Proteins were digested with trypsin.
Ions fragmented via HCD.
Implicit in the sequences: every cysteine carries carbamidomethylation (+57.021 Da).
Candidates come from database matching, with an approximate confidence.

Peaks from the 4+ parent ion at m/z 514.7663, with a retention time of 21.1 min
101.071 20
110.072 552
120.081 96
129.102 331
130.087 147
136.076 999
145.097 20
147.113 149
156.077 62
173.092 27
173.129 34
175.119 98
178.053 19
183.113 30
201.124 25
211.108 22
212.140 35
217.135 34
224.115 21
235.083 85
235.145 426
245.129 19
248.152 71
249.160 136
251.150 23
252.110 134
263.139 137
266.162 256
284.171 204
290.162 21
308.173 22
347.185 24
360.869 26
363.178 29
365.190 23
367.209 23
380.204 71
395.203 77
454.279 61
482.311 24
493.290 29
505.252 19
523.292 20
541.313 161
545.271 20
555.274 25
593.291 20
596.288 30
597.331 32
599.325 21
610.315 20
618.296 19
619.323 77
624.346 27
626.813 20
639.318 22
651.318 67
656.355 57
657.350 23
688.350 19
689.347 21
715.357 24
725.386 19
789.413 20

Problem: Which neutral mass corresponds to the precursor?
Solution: Multiplying (m/z − 1.00728) by 4 gives a neutral mass of 2055.036 Da.

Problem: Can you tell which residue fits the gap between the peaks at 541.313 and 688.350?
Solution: gap=147.037; residue=methionine (M) with oxidation; residue mass=147.035

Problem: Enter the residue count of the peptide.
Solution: 18 residues in total.

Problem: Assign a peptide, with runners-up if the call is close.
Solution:
1) VYLNHKPPFGNTM[Oxidation]SGIHK, probability 0.99

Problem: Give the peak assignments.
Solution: 147.11 is y(1) | 284.17 is y(2) | 454.28 is y(4) | 541.31 is y(5) | 688.35 is y(6) | 395.20 is y(7)++ | 651.32 is y(12)++ | 715.36 is y(13)++ | 263.14 is b(2) | 129.10 is y(1)-H2O | 130.09 is y(1)-NH3 | 266.16 is y(2)-H2O | 523.29 is y(5)-H2O | 624.35 is y(6)-CH4SO | 545.27 is y(10)-H2O++ | 619.32 is y(12)-CH4SO++ | 245.13 is b(2)-H2O | 235.15 is a(2) | 224.12 is int(NH-CO) | 251.15 is int(IH) | 252.11 is int(NH) | 308.17 is int(GIH) | 380.20 is int(NHK) | 493.29 is int(LNHK) | 110.07 is imm(H) | 120.08 is imm(F) | 136.08 is imm(Y)

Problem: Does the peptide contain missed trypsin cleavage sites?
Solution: It has none.

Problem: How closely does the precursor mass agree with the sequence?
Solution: 0.0 ppm, based on a calculated m/z of 514.7663.